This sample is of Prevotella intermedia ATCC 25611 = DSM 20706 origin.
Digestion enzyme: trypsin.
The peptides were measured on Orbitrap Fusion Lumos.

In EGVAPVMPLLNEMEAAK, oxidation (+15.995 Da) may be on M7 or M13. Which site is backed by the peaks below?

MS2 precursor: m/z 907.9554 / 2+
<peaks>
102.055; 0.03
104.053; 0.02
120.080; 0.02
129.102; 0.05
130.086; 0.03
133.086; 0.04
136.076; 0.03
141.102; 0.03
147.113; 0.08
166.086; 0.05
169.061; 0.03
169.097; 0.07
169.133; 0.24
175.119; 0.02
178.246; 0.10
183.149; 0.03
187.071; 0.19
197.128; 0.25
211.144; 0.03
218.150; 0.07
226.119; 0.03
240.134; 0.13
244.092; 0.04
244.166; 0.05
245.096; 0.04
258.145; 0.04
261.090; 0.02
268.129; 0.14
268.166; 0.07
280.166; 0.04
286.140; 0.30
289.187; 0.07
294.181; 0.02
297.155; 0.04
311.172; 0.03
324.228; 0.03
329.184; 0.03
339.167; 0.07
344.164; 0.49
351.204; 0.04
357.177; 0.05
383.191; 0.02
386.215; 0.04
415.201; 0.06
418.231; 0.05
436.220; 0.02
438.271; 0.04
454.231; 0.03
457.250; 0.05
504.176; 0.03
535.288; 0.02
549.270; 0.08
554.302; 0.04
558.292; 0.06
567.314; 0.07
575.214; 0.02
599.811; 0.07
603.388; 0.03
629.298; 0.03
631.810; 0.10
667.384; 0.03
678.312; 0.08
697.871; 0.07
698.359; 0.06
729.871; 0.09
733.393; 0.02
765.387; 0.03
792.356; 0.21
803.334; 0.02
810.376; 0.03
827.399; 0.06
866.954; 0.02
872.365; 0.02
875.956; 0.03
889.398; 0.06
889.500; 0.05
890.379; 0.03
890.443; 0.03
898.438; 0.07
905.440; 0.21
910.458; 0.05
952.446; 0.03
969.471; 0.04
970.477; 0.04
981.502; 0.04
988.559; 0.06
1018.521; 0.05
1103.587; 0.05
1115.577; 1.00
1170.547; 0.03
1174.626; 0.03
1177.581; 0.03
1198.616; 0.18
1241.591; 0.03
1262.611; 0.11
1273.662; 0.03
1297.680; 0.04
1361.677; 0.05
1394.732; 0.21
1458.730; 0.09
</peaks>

Putting the modification on M7 matches y7 at 792.356, y8 at 905.440 and y10 at 1115.577; putting it on M13 does not. M7 carries the modification: EGVAPVM[+15.9949]PLLNEMEAAK.

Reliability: 0.99
Matched peaks: 102.055 a1, 104.053 immonium M, 129.102 y1-H2O, 130.086 y1-NH3, 141.102 internal AP-CO, 147.113 y1, 169.061 b2-H2O, 169.097 internal AP, 169.133 internal PV-CO, 183.149 internal PL-CO, 187.071 b2, 197.128 internal PV, 211.144 internal PL, 218.150 y2, 244.092 internal NE, 245.096 internal M[+15.9949]P, 258.145 a3, 261.090 internal EM, 268.129 b3-H2O, 268.166 internal VAP, 286.140 b3, 289.187 y3, 324.228 internal PLL, 329.184 a4, 339.167 b4-H2O, 344.164 internal PVM[+15.9949], 357.177 b4, 415.201 internal APVM[+15.9949], 418.231 y4, 436.220 b5-H2O, 438.271 internal PLLN, 454.231 b5, 457.250 internal VM[+15.9949]PL, 504.176 internal NEME, 535.288 b6-H2O, 549.270 y5, 554.302 internal PVM[+15.9949]PL, 558.292 y10²⁺, 567.314 internal PLLNE, 599.811 y11-CH4SO²⁺, 631.810 y11²⁺, 667.384 internal PVM[+15.9949]PLL, 678.312 y6, 697.871 y13-CH4SO²⁺, 698.359 internal PLLNEM, 729.871 y13²⁺, 733.393 y14-CH4SO²⁺, 765.387 y14²⁺, 792.356 y7, 875.956 precursor-CH4SO²⁺, 905.440 y8, 1018.521 y9, 1115.577 y10, 1198.616 y11-CH4SO, 1262.611 y11, 1297.680 y12-CH4SO, 1361.677 y12, 1394.732 y13-CH4SO, 1458.730 y13